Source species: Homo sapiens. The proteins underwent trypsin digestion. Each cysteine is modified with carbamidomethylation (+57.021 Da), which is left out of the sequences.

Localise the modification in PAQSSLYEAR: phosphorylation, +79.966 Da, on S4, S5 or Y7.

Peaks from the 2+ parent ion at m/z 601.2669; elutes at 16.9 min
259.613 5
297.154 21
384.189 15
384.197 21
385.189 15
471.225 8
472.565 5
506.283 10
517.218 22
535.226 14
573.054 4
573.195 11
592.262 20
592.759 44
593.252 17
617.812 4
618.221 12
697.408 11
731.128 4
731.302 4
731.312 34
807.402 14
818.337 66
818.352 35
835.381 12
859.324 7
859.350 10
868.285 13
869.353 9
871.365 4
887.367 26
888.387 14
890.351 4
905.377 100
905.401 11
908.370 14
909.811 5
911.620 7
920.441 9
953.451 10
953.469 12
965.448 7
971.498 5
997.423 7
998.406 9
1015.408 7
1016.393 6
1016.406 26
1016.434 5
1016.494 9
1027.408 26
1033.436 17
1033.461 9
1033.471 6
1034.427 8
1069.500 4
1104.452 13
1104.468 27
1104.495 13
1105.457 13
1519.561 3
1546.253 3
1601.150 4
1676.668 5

Evidence: b5+ at 471.225, y4+ at 618.221 and y5+ at 731.312. Fits Y7. Does not fit S5. Modification at Y7 explains b4+ at 384.189, y5+ at 731.312 and y6+ at 818.337; modification at S4 does not. Site assignment: Y7 (PAQSSLY[Phospho]EAR).

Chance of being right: 0.99
Peak assignments: b3+ = 297.15, b4+ = 384.19, b5+ = 471.23, y8++ = 517.22, internal SLY[Phospho]E = 573.20, precursor-H2O++ = 592.26, precursor-NH3++ = 592.76, y4+ = 618.22, y5+ = 731.31, y6+ = 818.34, y7-H2O+ = 887.37, y7+ = 905.38, y8-H2O+ = 1015.41, y8-NH3+ = 1016.41, b9+ = 1027.41, y8+ = 1033.44, y9+ = 1104.47